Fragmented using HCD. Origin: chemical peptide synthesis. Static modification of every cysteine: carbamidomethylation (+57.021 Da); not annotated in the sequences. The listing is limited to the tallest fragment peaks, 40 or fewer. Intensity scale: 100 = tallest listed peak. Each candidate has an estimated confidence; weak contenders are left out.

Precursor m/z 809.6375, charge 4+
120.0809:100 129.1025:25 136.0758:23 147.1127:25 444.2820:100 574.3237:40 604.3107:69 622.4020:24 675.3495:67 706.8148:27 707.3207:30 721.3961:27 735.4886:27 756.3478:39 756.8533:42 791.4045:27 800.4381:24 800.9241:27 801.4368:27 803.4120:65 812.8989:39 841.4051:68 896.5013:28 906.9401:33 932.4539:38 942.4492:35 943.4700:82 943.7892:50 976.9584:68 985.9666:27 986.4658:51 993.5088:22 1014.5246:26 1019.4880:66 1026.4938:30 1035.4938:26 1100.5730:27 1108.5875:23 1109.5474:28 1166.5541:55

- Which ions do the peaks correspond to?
  147.1127 is y1 +K, 444.2820 is y4 +PSL, 604.3107 is y5 +C, 675.3495 is y6 +A, 803.4120 is y7 +Q, 932.4539 is y8 +E, 1019.4880 is y9 +S, 1166.5541 is y10 +F, 706.8148 is b12^2, 756.3478 is b13^2 +V, 812.8989 is b14^2 +L, 841.4051 is b15^2 +G, 906.9401 is b16^2 +M, 942.4492 is b17^2 +A, 985.9666 is b18^2 +S, 1035.4938 is b19^2 +V, 129.1025 is y1-H2O, 976.9584 is b18-H2O^2, 1026.4938 is b19-H2O^2, 120.0809 is imm F, 707.3207 is b12^2 M+1, 756.8533 is b13^2 M+1, 986.4658 is b18^2 M+1

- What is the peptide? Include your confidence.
  VFSHKGMFSFEDVLGMASVFSEQACPSLK
Reliability: very strong
Not ruled out: nothing close

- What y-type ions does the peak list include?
  y1, y4, y5, y6, y7, y8, y9 and y10.

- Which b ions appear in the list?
  b12, b13, b14, b15, b16, b17, b18 and b19.

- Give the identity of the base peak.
  The ion at m/z 120.0809 is imm F, corresponding to the immonium ion of phenylalanine.

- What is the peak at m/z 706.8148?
  Peak at m/z 706.8148, assigned b12^2: the first 12 residues (VFSHKGMFSFED), charge 2+.